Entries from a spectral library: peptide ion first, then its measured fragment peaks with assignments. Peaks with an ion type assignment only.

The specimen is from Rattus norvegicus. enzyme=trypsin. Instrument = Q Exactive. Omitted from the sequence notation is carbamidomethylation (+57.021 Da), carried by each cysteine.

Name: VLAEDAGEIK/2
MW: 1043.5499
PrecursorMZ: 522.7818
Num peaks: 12
129.103 33 y1-H2O+
130.087 14 y1-NH3+
147.113 22 y1+
185.165 100 a2+
213.159 40 b2+
260.199 18 y2+
446.258 12 y4+
517.296 27 y5+
632.328 22 y6+
761.369 25 y7+
832.412 93 y8+
945.479 15 y9+
Est. probability: 99%

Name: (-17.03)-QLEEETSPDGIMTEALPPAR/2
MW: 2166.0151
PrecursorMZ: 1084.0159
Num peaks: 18
175.119 19 y1+
197.130 8 a2+
213.085 6 internal PD
225.123 6 b2+
241.080 11 internal EE-H2O
259.091 23 internal EE
343.208 5 y3+
354.164 8 b3+
423.238 7 y4-NH3+
440.265 100 y4+
553.344 6 y5+
624.381 6 y6+
695.294 6 b6-H2O+
782.320 12 b7-H2O+
985.521 12 y9+
1155.615 7 y11+
1454.728 5 y14+
1555.770 5 y15+
Est. probability: 99%

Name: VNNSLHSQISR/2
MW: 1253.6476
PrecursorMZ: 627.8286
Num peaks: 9
175.118 73 y1+
197.092 17 b2-NH3+
214.118 43 b2+
262.148 20 y2+
590.330 89 y5+
727.390 100 y6+
840.469 23 y7+
927.505 21 y8+
1041.537 22 y9+
Est. probability: 99%

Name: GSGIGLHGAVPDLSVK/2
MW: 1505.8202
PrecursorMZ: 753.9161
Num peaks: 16
129.103 75 y1-H2O+
130.087 37 y1-NH3+
147.113 81 y1+
246.182 37 y2+
333.214 37 y3+
446.302 49 y4+
511.780 35 y10++
594.339 28 a7+
622.327 44 b7+
658.375 84 y6+
750.388 34 b9+
849.462 100 b10+
885.496 70 y9+
1022.567 49 y10+
1061.521 34 b12+
1261.636 23 b14+
Est. probability: 99%